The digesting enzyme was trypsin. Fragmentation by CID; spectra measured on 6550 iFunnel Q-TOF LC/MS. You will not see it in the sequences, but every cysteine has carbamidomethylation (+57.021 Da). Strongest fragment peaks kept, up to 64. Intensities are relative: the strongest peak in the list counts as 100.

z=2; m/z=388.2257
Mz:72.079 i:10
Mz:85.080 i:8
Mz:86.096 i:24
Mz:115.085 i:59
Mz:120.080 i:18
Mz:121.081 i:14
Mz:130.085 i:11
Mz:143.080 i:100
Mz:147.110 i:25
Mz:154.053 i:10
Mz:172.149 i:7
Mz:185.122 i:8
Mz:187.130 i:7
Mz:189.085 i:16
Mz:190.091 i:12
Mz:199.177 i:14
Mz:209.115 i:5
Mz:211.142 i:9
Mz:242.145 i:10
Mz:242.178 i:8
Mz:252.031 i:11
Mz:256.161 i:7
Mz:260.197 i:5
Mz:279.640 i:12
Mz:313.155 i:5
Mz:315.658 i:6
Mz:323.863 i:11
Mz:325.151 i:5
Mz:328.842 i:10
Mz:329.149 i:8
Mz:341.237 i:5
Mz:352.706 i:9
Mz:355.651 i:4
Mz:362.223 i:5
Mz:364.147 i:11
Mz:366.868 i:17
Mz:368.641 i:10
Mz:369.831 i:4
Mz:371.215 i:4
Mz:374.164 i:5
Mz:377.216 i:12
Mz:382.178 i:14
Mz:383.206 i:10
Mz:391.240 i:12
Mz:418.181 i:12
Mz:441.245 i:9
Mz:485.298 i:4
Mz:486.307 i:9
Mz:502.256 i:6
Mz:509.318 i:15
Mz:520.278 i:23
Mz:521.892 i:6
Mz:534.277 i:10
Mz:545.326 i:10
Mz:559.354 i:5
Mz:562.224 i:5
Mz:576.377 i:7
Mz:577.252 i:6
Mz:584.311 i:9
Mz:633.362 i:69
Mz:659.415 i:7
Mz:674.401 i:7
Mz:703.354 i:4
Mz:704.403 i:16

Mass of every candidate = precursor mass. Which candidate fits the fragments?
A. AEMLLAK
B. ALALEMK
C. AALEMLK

The peptide is AALEMLK (C). Count of matched b and y ions: 2 for A, 4 for B and 8 for C.

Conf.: near certain, 98%
Peaks accounted for: 260.197 [y2], 391.240 [y3], 520.278 [y4], 633.362 [y5], 704.403 [y6], 352.706 [y6++], 143.080 [b2], 256.161 [b3], 130.085 [y1-NH3], 115.085 [a2], 86.096 [imm L/I]